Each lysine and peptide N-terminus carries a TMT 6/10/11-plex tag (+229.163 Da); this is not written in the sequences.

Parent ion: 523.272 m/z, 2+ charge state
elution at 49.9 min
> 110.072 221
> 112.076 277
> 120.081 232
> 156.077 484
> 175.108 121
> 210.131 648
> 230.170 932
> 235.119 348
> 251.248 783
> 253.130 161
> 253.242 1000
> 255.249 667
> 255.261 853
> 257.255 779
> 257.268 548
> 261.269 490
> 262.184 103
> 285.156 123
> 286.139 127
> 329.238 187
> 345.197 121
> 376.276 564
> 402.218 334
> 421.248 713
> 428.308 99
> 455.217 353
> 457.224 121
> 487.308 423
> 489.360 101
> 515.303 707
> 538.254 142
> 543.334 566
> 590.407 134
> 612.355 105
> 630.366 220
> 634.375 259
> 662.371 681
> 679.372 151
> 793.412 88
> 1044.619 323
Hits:
#1 DGIFMPH, probability 0.99
Backbone bonds with an ion: 6 of 6
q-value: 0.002
From protein: Cupin type-1 domain-containing protein (KIW84_032049, A0A9D4XTC5)
Residues: 435-441
Neutral mass: 1044.529 Da
Cleavage: one end was not made by the enzyme
Order not fixed by the main ion series: none
Peak labels: 156.077 -> y1; 253.130 -> y2; 345.197 -> b1; 402.218 -> b2; 515.303 -> b3; 662.371 -> b4; 793.412 -> b5; 235.119 -> y2-H2O; 487.308 -> a3; 634.375 -> a4; 110.072 -> imm. H; 120.081 -> imm. F; 230.170 -> tag ion

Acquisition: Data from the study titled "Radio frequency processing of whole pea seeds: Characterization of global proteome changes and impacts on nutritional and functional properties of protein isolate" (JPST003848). Biological source: Lathyrus oleraceus subsp. oleraceus. The sample: material: seed protein isolate. The proteins underwent trypsin digestion. The mass spectrometer was Q Exactive.